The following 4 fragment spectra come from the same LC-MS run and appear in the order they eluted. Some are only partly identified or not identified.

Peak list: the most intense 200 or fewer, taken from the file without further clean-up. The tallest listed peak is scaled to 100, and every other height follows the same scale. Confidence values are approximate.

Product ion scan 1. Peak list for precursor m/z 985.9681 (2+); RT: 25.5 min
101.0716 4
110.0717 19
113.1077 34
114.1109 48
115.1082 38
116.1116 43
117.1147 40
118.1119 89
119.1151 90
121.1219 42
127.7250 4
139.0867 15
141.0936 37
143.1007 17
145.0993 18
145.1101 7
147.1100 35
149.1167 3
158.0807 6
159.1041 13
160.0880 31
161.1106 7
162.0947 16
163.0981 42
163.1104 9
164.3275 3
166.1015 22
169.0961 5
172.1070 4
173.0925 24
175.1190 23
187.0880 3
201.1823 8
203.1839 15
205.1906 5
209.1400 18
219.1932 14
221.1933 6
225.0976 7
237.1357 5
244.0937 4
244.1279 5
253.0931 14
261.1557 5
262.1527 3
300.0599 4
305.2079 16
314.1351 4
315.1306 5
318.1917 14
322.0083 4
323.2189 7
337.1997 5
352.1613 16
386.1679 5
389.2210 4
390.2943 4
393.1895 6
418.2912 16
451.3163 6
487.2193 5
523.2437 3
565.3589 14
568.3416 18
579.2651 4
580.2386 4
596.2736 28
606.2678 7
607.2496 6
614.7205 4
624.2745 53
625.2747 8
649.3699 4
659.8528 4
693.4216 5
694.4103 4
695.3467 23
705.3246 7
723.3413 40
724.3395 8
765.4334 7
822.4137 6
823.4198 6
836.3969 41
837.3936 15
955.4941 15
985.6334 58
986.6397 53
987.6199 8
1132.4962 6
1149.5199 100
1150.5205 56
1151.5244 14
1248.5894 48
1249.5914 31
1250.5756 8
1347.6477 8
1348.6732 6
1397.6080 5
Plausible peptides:
  TAAQDHVVPTDLSNEMSR [almost certain, 99%]
Chemical formula: C80H131N25O31S
Precursor error: +2.7 ppm
What each peak is: [(1149.5199, "y10"), (119.1151, "tag reporter"), (118.1119, "tag reporter"), (1150.5205, "y10 13C"), (624.2745, "b6"), (114.1109, "tag reporter"), (1248.5894, "y11"), (116.1116, "tag reporter"), (121.1219, "tag reporter"), (836.3969, "y7"), (723.3413, "b7"), (117.1147, "tag reporter"), (115.1082, "tag reporter"), (113.1077, "tag reporter"), (1249.5914, "y11 13C"), (173.0925, "b2"), (175.1190, "y1"), (695.3467, "a7"), (110.0717, "imm H"), (145.0993, "a2"), (352.1613, "int(DHV)"), (837.3936, "y7 13C"), (1151.5244, "y10 13C2"), (1347.6477, "y12"), (625.2747, "b6 13C"), (724.3395, "b7 13C"), (705.3246, "b7-H2O"), (606.2678, "b6-H2O"), (822.4137, "b8"), (823.4198, "b8 13C"), (393.1895, "y3"), (1132.4962, "y10-NH3"), (607.2496, "b6-NH3"), (315.1306, "int(AQD)"), (487.2193, "b5"), (244.1279, "b3"), (386.1679, "int(AAQD)"), (314.1351, "int(PTD)"), (101.0716, "imm Q"), (262.1527, "y2")]

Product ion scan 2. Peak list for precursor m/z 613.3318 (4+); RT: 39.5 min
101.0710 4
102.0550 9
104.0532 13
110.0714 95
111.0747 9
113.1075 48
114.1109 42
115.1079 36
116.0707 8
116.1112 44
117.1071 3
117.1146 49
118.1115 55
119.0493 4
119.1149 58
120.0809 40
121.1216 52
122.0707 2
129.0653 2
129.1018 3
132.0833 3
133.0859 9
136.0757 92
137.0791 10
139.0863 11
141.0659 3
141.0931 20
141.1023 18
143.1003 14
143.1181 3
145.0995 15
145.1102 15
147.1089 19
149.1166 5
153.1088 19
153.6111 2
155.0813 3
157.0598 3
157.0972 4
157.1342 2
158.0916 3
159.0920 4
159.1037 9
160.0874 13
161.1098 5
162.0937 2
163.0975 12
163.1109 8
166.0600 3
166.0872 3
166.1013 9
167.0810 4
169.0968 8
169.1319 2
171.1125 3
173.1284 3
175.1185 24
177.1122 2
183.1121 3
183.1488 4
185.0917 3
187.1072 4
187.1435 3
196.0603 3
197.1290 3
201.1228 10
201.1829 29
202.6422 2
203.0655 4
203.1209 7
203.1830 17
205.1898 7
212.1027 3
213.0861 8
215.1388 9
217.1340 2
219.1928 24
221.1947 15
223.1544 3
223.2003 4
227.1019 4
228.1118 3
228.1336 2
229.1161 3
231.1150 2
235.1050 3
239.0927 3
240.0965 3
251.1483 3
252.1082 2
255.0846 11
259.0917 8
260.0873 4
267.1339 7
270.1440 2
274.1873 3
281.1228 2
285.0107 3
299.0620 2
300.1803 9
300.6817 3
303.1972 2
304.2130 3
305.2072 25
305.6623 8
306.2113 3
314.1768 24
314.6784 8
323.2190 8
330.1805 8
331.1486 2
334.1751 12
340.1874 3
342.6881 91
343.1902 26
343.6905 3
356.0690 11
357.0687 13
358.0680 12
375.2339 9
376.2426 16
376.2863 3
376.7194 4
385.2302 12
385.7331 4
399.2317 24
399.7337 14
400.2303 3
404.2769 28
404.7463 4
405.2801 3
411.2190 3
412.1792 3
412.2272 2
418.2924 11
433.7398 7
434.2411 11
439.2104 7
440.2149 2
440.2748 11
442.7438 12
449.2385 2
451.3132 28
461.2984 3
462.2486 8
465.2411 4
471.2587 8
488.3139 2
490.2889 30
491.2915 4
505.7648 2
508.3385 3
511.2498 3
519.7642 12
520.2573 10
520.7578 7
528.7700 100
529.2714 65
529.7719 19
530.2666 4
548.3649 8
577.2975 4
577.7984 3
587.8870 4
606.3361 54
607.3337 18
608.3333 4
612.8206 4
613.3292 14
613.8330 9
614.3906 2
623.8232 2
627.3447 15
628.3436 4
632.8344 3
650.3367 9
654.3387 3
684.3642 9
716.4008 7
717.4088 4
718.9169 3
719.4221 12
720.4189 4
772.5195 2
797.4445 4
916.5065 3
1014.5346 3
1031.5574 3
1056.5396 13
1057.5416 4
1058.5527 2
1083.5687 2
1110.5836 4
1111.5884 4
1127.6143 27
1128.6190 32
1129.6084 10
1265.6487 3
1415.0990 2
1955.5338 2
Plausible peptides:
  (+304.21)-VSDLYGMIHPNSLNNLTVR at M+3 [more likely than not, 80%]
What each peak is: [(110.0714, "imm H"), (136.0757, "imm Y"), (119.1149, "tag reporter"), (118.1115, "tag reporter"), (606.3361, "b3"), (121.1216, "tag reporter"), (117.1146, "tag reporter"), (113.1075, "tag reporter"), (116.1112, "tag reporter"), (114.1109, "tag reporter"), (115.1079, "tag reporter"), (1128.6190, "y10 13C"), (404.2769, "b1"), (1127.6143, "y10"), (175.1185, "y1"), (607.3337, "b3 13C"), (104.0532, "imm M"), (719.4221, "b4"), (334.1751, "int(LYG)"), (137.0791, "imm Y 13C"), (111.0747, "imm H 13C"), (375.2339, "y3"), (439.2104, "int(GMIH)"), (716.4008, "y6"), (720.4189, "b4 13C"), (1111.5884, "y10-NH3 13C"), (717.4088, "y6 13C"), (1110.5836, "y10-NH3"), (608.3333, "b3 13C2"), (274.1873, "y2"), (405.2801, "b1 13C"), (376.2863, "a1"), (158.0916, "y1-NH3"), (117.1071, "tag reporter"), (632.8344, "y11++"), (488.3139, "y4"), (440.2149, "int(GMIH) 13C")]

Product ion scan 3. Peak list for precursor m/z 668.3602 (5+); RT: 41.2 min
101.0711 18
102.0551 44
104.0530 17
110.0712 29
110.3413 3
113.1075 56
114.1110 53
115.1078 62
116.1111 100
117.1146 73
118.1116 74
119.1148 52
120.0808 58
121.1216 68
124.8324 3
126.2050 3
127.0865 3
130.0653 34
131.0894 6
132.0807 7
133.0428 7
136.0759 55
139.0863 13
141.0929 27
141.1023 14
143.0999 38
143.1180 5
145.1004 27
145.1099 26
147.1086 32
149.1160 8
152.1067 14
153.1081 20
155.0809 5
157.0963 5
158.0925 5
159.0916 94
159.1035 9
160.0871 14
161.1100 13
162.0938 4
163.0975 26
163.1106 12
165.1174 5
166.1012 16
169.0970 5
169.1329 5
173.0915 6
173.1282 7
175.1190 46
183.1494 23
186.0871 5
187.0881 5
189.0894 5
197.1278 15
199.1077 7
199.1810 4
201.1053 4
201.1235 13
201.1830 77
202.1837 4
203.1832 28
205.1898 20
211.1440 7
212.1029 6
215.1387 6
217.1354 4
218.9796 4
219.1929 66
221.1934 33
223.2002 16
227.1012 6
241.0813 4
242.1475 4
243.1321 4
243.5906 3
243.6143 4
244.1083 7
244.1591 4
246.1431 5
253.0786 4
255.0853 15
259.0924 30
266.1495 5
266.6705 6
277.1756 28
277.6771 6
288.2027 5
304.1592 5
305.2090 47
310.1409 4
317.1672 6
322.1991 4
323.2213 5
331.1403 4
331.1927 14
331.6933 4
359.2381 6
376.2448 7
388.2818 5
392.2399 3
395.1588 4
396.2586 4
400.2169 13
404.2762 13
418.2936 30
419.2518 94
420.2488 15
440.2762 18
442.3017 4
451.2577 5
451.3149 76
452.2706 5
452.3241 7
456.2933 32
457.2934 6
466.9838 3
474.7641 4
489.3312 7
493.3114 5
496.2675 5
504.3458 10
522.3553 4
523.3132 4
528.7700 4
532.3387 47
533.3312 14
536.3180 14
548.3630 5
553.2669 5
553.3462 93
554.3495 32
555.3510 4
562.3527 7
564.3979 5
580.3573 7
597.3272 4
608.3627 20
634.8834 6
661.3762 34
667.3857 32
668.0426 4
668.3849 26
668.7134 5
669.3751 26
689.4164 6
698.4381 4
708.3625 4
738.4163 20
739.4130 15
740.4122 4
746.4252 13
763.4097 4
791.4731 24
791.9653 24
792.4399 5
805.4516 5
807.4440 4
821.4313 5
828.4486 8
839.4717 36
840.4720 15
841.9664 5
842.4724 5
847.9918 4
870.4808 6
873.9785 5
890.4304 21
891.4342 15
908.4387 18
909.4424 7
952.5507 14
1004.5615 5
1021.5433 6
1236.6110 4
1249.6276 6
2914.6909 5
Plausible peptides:
  (+304.21)-NIEC(+57.02)SIIDK(+304.21)GWESGWITANPPAIR at M+2 [almost certain, 99%]
Chemical formula: C135[13C]14H235N39[15N]2O43S
What each peak is: [(116.1111, "tag reporter"), (159.0916, "imm W"), (419.2518, "b1"), (553.3462, "y5"), (118.1116, "tag reporter"), (117.1146, "tag reporter"), (121.1216, "tag reporter"), (115.1078, "tag reporter"), (113.1075, "tag reporter"), (114.1110, "tag reporter"), (119.1148, "tag reporter"), (305.2090, "cleaved tag"), (532.3387, "b2"), (175.1190, "y1"), (102.0551, "imm E"), (839.4717, "y8"), (661.3762, "b3"), (554.3495, "y5 13C"), (456.2933, "y4"), (277.1756, "y5++"), (890.4304, "b5-H2O"), (738.4163, "y7"), (908.4387, "b5"), (739.4130, "y7 13C"), (840.4720, "y8 13C"), (891.4342, "b5-H2O 13C"), (536.3180, "y5-NH3"), (952.5507, "y9"), (400.2169, "int(ITAN)"), (504.3458, "a2"), (909.4424, "b5 13C"), (133.0428, "imm C(cam)"), (1021.5433, "b6"), (1249.6276, "b8"), (457.2934, "y4 13C"), (277.6771, "y5++ 13C"), (359.2381, "y3"), (158.0925, "y1-NH3"), (266.1495, "int(PPA)"), (288.2027, "y2"), (805.4516, "int(K(+304.21)GWE)"), (740.4122, "y7 13C2"), (555.3510, "y5 13C2"), (331.1403, "int(SGW)")]

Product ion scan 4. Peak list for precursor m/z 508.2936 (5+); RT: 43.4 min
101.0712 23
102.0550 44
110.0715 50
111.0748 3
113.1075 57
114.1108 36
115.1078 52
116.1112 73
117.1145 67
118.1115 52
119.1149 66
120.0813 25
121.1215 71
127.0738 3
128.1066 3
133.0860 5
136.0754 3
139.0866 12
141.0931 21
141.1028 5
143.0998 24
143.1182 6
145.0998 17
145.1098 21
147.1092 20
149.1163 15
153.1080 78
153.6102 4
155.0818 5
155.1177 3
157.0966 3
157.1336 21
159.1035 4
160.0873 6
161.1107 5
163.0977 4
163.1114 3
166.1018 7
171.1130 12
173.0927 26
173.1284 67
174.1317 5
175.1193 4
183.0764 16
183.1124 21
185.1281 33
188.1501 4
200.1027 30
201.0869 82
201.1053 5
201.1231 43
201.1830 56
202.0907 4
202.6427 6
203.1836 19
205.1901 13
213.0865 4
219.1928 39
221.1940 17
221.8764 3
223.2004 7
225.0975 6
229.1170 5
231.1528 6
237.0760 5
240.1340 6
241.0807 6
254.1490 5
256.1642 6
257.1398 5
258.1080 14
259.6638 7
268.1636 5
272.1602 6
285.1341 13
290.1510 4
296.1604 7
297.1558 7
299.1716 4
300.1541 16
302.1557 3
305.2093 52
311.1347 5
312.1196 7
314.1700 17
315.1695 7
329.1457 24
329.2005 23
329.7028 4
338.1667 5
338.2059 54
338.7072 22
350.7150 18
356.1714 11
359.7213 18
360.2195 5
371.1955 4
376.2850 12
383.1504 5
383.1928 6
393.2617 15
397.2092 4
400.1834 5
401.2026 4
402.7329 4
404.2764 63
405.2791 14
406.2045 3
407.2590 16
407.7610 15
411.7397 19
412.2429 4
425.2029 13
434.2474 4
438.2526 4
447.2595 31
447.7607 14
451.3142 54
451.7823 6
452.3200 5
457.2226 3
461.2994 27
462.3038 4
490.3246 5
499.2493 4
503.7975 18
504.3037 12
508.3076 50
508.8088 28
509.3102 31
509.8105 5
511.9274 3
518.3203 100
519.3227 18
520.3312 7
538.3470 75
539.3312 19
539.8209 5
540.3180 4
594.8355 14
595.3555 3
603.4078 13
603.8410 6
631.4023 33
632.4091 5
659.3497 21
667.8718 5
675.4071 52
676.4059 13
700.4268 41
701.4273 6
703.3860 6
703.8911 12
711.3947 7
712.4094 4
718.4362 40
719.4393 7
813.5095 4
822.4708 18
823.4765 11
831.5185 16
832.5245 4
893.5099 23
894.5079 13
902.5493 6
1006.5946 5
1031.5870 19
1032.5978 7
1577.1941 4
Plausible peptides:
  (+304.21)-VGGLSIAEVAQEAIAFHSK(+304.21) at M+2 [almost certain, 99%]
Chemical formula: C100[13C]14H187N29[15N]2O33
What each peak is: [(518.3203, "b3"), (201.0869, "int(AE)"), (538.3470, "y2"), (116.1112, "tag reporter"), (121.1215, "tag reporter"), (173.1284, "int(LS-CO)"), (117.1145, "tag reporter"), (119.1149, "tag reporter"), (404.2764, "b1"), (113.1075, "tag reporter"), (451.3142, "y1"), (338.2059, "y3++"), (118.1115, "tag reporter"), (115.1078, "tag reporter"), (675.4071, "y3"), (305.2093, "cleaved tag"), (110.0715, "imm H"), (102.0550, "imm E"), (201.1231, "int(LS)"), (700.4268, "b5-H2O"), (718.4362, "b5"), (114.1108, "tag reporter"), (185.1281, "int(IA)"), (631.4023, "b4"), (447.2595, "y5++"), (200.1027, "int(AQ)"), (461.2994, "b2"), (173.0927, "int(AE-CO)"), (329.1457, "int(AQE)"), (893.5099, "y5"), (329.2005, "y3-H2O++"), (101.0712, "imm Q"), (338.7072, "y3++ 13C"), (659.3497, "y9-NH3++"), (157.1336, "int(IA-CO)"), (183.1124, "int(LS-H2O)"), (411.7397, "y4++"), (1031.5870, "b8"), (822.4708, "y4"), (503.7975, "y6++"), (519.3227, "b3 13C"), (314.1700, "int(IAE)"), (183.0764, "int(AE-H2O)"), (831.5185, "b6"), (300.1541, "int(AEV)"), (447.7607, "y5++ 13C"), (594.8355, "y8-H2O++"), (258.1080, "int(QE)"), (405.2791, "b1 13C"), (676.4059, "y3 13C"), (603.4078, "a4"), (285.1341, "int(FH)"), (894.5079, "y5 13C"), (703.8911, "y10++ 13C"), (376.2850, "a1"), (504.3037, "y6++ 13C"), (171.1130, "int(GL)"), (823.4765, "y4 13C"), (356.1714, "int(AFH)"), (711.3947, "y18+++"), (1032.5978, "b8 13C"), (296.1604, "int(IAE-H2O)"), (719.4393, "b5 13C"), (143.1182, "int(GL-CO)"), (701.4273, "b5-H2O 13C"), (902.5493, "b7"), (703.3860, "y10++"), (256.1642, "int(AIA)"), (603.8410, "y8++"), (272.1602, "int(SIA)"), (225.0975, "int(HS)"), (254.1490, "int(SIA-H2O)"), (1006.5946, "y6"), (201.1053, "int(AQ) 13C"), (311.1347, "int(AQE-H2O)"), (229.1170, "int(EV)"), (257.1398, "int(FH-CO)"), (452.3200, "y1 13C"), (667.8718, "y9++"), (490.3246, "a3"), (174.1317, "int(LS-CO) 13C"), (632.4091, "b4 13C"), (402.7329, "y4-H2O++"), (832.5245, "b6 13C"), (813.5095, "b6-H2O"), (401.2026, "int(SIAE)"), (438.2526, "y5-H2O++"), (412.2429, "y4++ 13C"), (329.7028, "y3-H2O++ 13C"), (299.1716, "int(VAQ)"), (462.3038, "b2 13C"), (111.0748, "imm H 13C")]

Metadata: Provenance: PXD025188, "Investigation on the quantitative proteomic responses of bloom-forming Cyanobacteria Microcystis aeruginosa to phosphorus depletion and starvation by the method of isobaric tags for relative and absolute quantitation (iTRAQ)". The material is from Microcystis aeruginosa. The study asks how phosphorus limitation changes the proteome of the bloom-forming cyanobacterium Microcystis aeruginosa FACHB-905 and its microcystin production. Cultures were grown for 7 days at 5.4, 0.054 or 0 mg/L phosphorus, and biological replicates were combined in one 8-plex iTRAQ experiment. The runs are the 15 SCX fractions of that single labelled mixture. The peptides come from proteins digested with trypsin. Tandem mass spectra were obtained on Q Exactive HF by means of HCD fragmentation.